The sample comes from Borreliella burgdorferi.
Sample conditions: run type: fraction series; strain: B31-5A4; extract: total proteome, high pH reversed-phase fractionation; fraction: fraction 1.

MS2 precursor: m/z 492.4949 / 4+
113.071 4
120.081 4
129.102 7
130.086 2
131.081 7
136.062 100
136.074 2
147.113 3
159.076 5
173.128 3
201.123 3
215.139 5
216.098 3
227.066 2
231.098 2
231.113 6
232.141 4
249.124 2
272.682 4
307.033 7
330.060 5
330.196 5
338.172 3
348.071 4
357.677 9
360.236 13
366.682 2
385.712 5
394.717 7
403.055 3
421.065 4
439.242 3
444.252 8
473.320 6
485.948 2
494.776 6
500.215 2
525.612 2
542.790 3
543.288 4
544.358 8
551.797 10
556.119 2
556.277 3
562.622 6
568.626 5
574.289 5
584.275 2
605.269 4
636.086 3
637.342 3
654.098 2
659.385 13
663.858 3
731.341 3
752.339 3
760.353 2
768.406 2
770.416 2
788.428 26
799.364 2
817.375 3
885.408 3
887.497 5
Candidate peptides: none found
Precursor neutral mass: 1965.950 Da